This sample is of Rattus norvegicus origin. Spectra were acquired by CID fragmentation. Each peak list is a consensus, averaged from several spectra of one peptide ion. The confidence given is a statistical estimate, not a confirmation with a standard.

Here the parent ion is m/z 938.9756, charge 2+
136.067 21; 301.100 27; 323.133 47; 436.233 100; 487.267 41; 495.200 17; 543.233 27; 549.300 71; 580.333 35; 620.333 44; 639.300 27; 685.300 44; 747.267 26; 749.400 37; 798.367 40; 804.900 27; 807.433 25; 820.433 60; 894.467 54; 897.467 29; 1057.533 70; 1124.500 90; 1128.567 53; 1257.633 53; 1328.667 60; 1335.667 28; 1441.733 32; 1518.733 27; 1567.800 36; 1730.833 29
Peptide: Q(pyro)NPLLAEAYSNLGNVYK [0.99]
Modifications: cyclisation to pyroglutamate on Q1 | Molecular formula: C85H129N21O27 | Calculated monoisotopic mass: 1875.9367 Da | Matched intensity: 60% | Bonds covered: 10 of 16 | Protein's organism: Rattus norvegicus
Fragment matches:
b4 436.23
b5 549.30
y9 1057.53
b8 820.43
y12 1328.67
y8 894.47
y11 1257.63
y10 1128.57
b3 323.13
b6 620.33
b7 749.40
b15 1567.80
y13 1441.73
b16 1730.83
y7 807.43